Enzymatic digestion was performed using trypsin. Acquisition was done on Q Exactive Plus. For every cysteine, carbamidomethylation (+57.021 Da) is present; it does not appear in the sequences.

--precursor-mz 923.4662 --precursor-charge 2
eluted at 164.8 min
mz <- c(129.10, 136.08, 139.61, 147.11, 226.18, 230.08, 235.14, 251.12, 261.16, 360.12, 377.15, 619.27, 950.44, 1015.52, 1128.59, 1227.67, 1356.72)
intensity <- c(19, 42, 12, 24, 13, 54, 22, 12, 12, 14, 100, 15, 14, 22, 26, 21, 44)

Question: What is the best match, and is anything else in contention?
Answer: NDFLEVLNHELDLFK
Confidence in the match: fairly confident
Next best: none in contention

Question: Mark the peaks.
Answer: [(129.10, "y1-H2O"), (147.11, "y1"), (230.08, "b2"), (261.16, "internal FL"), (360.12, "b3-NH3"), (377.15, "b3"), (619.27, "b5"), (1015.52, "y8"), (1227.67, "y10"), (1356.72, "y11")]

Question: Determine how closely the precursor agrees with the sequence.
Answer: The calculated m/z equals 923.4727; accordingly, the error equals -7.0 ppm.

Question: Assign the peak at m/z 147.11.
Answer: Assignment for m/z 147.11: y1, i.e. the last residue (K), charge 1+.

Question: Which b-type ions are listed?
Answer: b2, b3 and b5.

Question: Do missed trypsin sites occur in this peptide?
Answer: No missed sites.